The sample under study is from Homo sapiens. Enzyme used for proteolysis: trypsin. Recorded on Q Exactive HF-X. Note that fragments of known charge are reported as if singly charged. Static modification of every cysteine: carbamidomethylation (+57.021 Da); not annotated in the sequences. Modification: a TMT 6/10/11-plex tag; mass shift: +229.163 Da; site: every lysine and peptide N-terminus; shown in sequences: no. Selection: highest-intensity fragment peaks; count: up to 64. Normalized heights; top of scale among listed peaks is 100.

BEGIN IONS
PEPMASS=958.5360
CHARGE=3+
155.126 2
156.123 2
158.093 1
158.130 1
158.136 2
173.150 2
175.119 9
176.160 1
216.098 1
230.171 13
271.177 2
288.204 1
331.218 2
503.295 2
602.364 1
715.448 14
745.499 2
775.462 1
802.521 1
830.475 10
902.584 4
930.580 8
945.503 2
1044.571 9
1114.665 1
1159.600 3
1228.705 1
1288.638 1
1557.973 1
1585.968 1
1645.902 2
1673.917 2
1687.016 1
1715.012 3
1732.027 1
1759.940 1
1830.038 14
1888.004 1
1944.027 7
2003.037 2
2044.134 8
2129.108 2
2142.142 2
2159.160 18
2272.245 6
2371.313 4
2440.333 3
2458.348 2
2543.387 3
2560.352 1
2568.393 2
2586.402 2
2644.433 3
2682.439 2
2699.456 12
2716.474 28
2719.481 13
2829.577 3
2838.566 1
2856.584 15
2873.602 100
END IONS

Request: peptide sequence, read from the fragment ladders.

Precursor m/z 958.5360, charge 3+, neutral mass 2872.586 Da.

y series, reading in from the C-terminus, initial value water plus a proton (19.018):
y1 175.119: +156.101 = R
y2 288.204: +113.085 = L/I
y4 503.295: +215.091 = a gap, perhaps N + T, or Q + S
y5 602.364: +99.069 = V
y6 715.448: +113.084 = L/I
y7 830.475: +115.027 = D
y8 945.503: +115.028 = D
y9 1044.571: +99.068 = V
y10 1159.600: +115.029 = D
y11 1288.638: +129.038 = E
y12 1645.902: +357.264 = K(+229.16)
y13 1759.940: +114.038 = N
y15 1944.027: +184.087 = a gap, perhaps P + S
y17 2129.108: +185.081 = a gap, perhaps A + N, or G + Q
y19 2543.387: +414.279 = a gap, perhaps G + K(+229.16)
The whole peptide (MH+) lies 330.21 above the last y ion, matching T with the terminal +229.16

b-ion series, N-terminus onward, starting at 1.007 (a proton):
b1 331.218: +330.211 = T with the terminal +229.16
b3 745.499: +414.281 = a gap, perhaps G + K(+229.16)
b4 802.521: +57.022 = G
b5 930.580: +128.059 = Q
b7 1114.665: +184.085 = a gap, perhaps P + S
b8 1228.705: +114.040 = N
b9 1585.968: +357.263 = K(+229.16)
b10 1715.012: +129.044 = E
b11 1830.038: +115.026 = D
b13 2044.134: +214.096 = a gap, perhaps D + V
b14 2159.160: +115.026 = D
b15 2272.245: +113.085 = L/I
b16 2371.313: +99.068 = V
b17 2458.348: +87.035 = S
b18 2586.402: +128.054 = Q
Last b ion to MH+ minus water: 269.18 = a gap, perhaps L/I + R

Sequence with mass gaps: T(414.281 Da)GQ(184.085 Da)NKEDVDDLVSQLR. Leu and Ile weigh the same, so both are written L.

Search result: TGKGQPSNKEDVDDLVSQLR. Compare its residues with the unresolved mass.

GK(tmt) accounts for the 414.281 gap (calc. 414.279).
PS accounts for the 184.085 gap (calc. 184.085).
Total: 2872.586 Da calculated, 2872.586 Da from the precursor.

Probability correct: 0.99
Marked peaks:
ion	m/z
y1	175.12
y2	288.20
y4	503.30
y5	602.36
y6	715.45
y7	830.48
y8	945.50
y9	1044.57
y10	1159.60
y11	1288.64
y12	1645.90
y13	1759.94
y15	1944.03
y17	2129.11
y19	2543.39
b1	331.22
b3	745.50
b4	802.52
b5	930.58
b7	1114.67
b8	1228.71
b9	1585.97
b10	1715.01
b11	1830.04
b13	2044.13
b14	2159.16
b15	2272.25
b16	2371.31
b17	2458.35
b18	2586.40
y1-NH3	158.09
y2-NH3	271.18
b14-NH3	2142.14
b17-H2O	2440.33
b18-H2O	2568.39
a5	902.58
a9	1557.97
a10	1687.02
precursor	2873.60
internal-SQ	216.10
intact tag	230.17